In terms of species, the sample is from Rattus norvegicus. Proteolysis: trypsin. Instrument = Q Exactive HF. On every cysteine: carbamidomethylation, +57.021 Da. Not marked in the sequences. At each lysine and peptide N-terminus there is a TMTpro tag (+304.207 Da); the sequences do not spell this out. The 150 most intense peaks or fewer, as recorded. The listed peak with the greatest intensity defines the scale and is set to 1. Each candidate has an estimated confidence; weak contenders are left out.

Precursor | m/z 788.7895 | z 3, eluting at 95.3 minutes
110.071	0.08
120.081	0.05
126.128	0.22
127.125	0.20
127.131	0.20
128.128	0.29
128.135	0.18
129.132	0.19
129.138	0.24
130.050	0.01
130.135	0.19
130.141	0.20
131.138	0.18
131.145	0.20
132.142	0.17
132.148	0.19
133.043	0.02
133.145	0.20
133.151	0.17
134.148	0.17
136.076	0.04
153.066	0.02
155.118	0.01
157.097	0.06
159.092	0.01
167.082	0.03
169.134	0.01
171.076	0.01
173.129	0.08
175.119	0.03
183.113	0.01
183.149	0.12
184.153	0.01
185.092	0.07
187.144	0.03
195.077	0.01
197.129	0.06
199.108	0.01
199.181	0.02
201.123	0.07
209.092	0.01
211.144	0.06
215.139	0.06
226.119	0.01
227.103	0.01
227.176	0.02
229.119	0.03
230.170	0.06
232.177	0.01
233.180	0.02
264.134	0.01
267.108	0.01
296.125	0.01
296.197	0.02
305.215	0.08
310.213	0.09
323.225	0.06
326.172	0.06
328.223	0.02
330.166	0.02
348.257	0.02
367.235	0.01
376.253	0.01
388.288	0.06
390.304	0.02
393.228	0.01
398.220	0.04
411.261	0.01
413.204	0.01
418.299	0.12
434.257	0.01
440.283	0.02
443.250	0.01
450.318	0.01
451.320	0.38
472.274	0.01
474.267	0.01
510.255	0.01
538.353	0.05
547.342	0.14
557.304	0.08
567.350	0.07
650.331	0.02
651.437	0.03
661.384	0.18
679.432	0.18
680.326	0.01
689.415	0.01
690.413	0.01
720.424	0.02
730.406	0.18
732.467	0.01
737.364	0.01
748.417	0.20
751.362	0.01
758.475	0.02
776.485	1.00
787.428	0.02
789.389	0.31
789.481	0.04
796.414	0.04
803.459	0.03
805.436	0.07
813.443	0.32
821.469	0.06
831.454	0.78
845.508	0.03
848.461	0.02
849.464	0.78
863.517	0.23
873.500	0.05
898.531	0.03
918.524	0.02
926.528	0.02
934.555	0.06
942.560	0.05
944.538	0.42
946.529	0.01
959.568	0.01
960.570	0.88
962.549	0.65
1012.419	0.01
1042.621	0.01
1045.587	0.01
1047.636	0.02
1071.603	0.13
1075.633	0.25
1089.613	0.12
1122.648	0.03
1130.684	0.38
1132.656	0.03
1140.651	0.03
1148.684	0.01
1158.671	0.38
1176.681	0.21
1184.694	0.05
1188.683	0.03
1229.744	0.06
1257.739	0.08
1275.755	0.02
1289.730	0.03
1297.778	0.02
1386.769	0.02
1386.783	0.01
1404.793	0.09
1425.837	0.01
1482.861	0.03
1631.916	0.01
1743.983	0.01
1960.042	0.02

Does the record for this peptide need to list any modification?
No.

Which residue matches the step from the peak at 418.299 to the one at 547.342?
Gap 129.043: glutamate (E), residue mass 129.043.

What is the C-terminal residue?
Lysine (K).

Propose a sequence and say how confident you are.
- LENSTLLTVEPSPLDK (0.99)

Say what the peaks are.
m/z 776.485: y4
m/z 960.570: y6
m/z 831.454: b5-H2O
m/z 849.464: b5
m/z 962.549: b6
m/z 944.538: b6-H2O
m/z 451.320: y1
m/z 1158.671: b8-H2O
m/z 128.128: tag reporter
m/z 1075.633: b7
m/z 129.138: tag reporter
m/z 863.517: y5
m/z 126.128: tag reporter
m/z 1176.681: b8
m/z 127.131: tag reporter
m/z 127.125: tag reporter
m/z 131.145: tag reporter
m/z 748.417: b4
m/z 133.145: tag reporter
m/z 130.141: tag reporter
m/z 130.135: tag reporter
m/z 129.132: tag reporter
m/z 132.148: tag reporter
m/z 730.406: b4-H2O
m/z 128.135: tag reporter
m/z 679.432: y3
m/z 661.384: b3
m/z 131.138: tag reporter
m/z 134.148: tag reporter
m/z 133.151: tag reporter
m/z 132.142: tag reporter
m/z 547.342: b2
m/z 1071.603: y7-H2O
m/z 183.149: internal PL-CO
m/z 418.299: b1
m/z 1089.613: y7
m/z 310.213: internal TLL-H2O
m/z 1404.793: b10
m/z 305.215: intact tag
m/z 1257.739: b9-H2O
m/z 173.129: internal TV-CO
m/z 185.092: internal PS
m/z 201.123: internal TV
m/z 157.097: internal PS-CO
m/z 326.172: internal VEP
m/z 821.469: a5
m/z 934.555: a6
m/z 211.144: internal PL
m/z 215.139: internal TL
m/z 197.129: internal TL-H2O
m/z 942.560: y6-H2O
m/z 845.508: y5-H2O
m/z 1188.683: y8
m/z 167.082: internal PS-H2O
m/z 1289.730: y9
m/z 229.119: internal VE
m/z 187.144: internal TL-CO
m/z 330.166: internal TVE
m/z 758.475: y4-H2O
m/z 720.424: a4
m/z 390.304: a1
m/z 1275.755: b9
m/z 199.181: internal LL-CO
m/z 1047.636: a7
m/z 227.176: internal LL
m/z 328.223: internal TLL
m/z 510.255: internal PSPLD
m/z 183.113: internal TV-H2O
m/z 413.204: internal VEPS
m/z 1386.783: b10-H2O
m/z 209.092: internal EP-H2O
m/z 472.274: y6-NH3^2
m/z 1148.684: a8
m/z 184.153: internal PL-CO+i
m/z 199.108: internal EP-CO
m/z 443.250: internal LTVE
m/z 227.103: internal EP

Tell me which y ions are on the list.
y1, y3, y4, y5, y6, y7, y8 and y9.